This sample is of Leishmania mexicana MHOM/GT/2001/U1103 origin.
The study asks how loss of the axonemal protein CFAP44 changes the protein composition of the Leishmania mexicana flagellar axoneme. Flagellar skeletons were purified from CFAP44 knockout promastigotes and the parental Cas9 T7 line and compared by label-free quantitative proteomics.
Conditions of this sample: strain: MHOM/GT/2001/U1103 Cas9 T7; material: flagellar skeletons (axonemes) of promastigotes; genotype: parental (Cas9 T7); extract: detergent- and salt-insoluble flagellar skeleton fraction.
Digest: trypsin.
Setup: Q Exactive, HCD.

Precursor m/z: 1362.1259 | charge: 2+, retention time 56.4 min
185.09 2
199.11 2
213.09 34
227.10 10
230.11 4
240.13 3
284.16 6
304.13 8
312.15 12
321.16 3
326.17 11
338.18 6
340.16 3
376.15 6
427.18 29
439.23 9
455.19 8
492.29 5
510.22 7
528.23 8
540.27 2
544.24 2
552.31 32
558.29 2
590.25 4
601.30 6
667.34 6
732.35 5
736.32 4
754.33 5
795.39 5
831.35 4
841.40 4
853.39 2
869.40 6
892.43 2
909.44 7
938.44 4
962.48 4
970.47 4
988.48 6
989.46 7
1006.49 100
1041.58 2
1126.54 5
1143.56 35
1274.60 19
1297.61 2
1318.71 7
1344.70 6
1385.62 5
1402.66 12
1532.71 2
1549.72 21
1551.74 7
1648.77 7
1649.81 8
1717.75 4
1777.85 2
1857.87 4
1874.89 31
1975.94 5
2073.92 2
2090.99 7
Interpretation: GTYPDVDTPEVFQMHPNQDITYR (99%)
Mods: none; Molecular formula: C120H175N31O40S; Calculated mass: 2722.2333 Da; Precursor error: +1.4 ppm; Protein: Dynein heavy chain, cytoplasmic (LMXM_25_0980, E9AXH6); Taxon: Leishmania mexicana; Measured neutral mass: 2722.237 Da; Order not fixed by the main ion series: G1-V6, E10-V11, Y22-R23
Interpreted peaks:
185.09 2 PD-28 internal
199.11 2 TP internal
213.09 34 PD internal
227.10 10 PE internal
230.11 4 n/a
240.13 3 n/a
284.16 6 n/a
304.13 8 b3-18
312.15 12 PDV internal
321.16 3 y2-17
326.17 11 PEV internal
338.18 6 y2
340.16 3 PNQ internal
376.15 6 YPD internal
427.18 29 PDVD internal
439.23 9 y3
455.19 8 PNQD internal
492.29 5 n/a
510.22 7 n/a
528.23 8 PDVDT internal
540.27 2 n/a
544.24 2 FQMH internal
552.31 32 y4
558.29 2 n/a
590.25 4 n/a
601.30 6 PEVFQ internal
667.34 6 y5
732.35 5 n/a
736.32 4 n/a
754.33 5 n/a
795.39 5 y6
831.35 4 b8-18
841.40 4 n/a
853.39 2 n/a
869.40 6 n/a
892.43 2 y7-17
909.44 7 y7
938.44 4 n/a
962.48 4 n/a
970.47 4 n/a
988.48 6 y16^2
989.46 7 y8-17
1006.49 100 y8
1041.58 2 n/a
1126.54 5 y9-17
1143.56 35 y9
1274.60 19 y10
1297.61 2 n/a
1318.71 7 n/a
1344.70 6 n/a
1385.62 5 y11-17
1402.66 12 y11
1532.71 2 y12-17
1549.72 21 y12
1551.74 7 n/a
1648.77 7 n/a
1649.81 8 n/a
1717.75 4 b15
1777.85 2 y14
1857.87 4 y15-17
1874.89 31 y15
1975.94 5 y16
2073.92 2 y17-17
2090.99 7 y17